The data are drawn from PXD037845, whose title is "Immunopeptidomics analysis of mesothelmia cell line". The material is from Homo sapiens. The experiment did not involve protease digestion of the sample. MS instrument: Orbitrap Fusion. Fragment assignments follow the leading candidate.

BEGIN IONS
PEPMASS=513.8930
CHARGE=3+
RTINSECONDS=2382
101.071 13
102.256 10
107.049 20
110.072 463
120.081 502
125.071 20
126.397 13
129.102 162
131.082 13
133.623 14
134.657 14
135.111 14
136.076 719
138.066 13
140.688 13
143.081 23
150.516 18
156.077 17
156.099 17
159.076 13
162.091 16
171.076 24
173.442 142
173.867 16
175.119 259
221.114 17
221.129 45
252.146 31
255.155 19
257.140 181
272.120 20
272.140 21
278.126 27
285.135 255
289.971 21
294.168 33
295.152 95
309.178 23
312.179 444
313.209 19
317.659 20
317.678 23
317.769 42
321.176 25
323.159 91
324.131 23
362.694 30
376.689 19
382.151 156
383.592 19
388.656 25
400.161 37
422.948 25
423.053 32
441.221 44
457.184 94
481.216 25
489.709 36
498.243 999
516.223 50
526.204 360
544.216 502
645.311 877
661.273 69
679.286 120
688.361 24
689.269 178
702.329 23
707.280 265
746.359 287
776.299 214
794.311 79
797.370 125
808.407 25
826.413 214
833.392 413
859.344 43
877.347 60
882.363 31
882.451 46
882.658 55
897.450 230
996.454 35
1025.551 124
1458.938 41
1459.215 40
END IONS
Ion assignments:
| m/z | ion |
|---|---|
| 110.072 | Imm-H |
| 120.081 | Imm-F |
| 136.076 | Imm-Y |
| 175.119 | y1 |
| 221.114 | y3²⁺ |
| 257.140 | a2 |
| 285.135 | b2 |
| 294.168 | y2-H2O |
| 295.152 | y2-NH3 |
| 312.179 | y2 |
| 323.159 | y5²⁺ |
| 324.131 | internal GEH |
| 382.151 | b3-H2O |
| 388.656 | b7-H2O²⁺ |
| 400.161 | b3 |
| 441.221 | y3 |
| 457.184 | b4 |
| 481.216 | y4-NH3 |
| 498.243 | y4 |
| 516.223 | a5 |
| 526.204 | b5-H2O |
| 544.216 | b5 |
| 645.311 | y5 |
| 679.286 | a6 |
| 689.269 | b6-H2O |
| 707.280 | b6 |
| 746.359 | y6 |
| 776.299 | b7-H2O |
| 794.311 | b7 |
| 833.392 | y7 |
| 877.347 | b8-H2O |
| 996.454 | y8 |
Possible identities:
* HFDGSYSTFGEHR 0.99
Mods: none
Monoisotopic mass: 1538.6539 Da
Precursor mass error: +2.2 ppm
Bonds covered: 11 of 12
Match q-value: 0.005
Source protein: Alpha-2-macroglobulin (A2M, Q7SIH1)
Location: 1057-1069